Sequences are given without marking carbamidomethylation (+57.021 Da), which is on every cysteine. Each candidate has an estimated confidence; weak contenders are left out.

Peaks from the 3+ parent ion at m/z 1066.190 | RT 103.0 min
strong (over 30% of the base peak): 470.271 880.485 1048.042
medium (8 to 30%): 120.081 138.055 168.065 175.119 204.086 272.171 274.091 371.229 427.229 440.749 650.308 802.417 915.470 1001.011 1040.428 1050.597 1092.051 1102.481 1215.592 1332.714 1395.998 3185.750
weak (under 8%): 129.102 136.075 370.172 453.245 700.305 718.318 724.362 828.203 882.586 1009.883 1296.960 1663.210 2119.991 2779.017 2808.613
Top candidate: NCVGSSLPEASPPAPEPSSPNAAVPEAIPTPR (prob. 90%)
Modified residues: only the fixed ones
Bonds covered: 10 of 31
Protein: SCAN domain-containing protein 1 (SCAND1, P57086)
Location: 34-65
Order not shown by the fragments: N1-L7, P8-S11, P12-A14, P15-E16, P17-S19, P20-A22, A23-V24, P25-I28, P29-T30
Matched peaks: 175.119 y1, 272.171 y2, 470.271 y4, 880.485 y8, 440.749 y8++, 1050.597 y10, 1332.714 y13, 802.417 y16++, 915.470 y18++, 1048.042 y21++, 718.318 b7, 1102.481 b11, 453.245 y4-NH3, 700.305 b7-H2O, 370.172 SPNA internal

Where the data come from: The sample derives from Homo sapiens. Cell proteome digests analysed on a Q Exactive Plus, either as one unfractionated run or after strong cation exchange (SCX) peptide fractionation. Proteins were cut into peptides with trypsin. Fragmentation was done with HCD.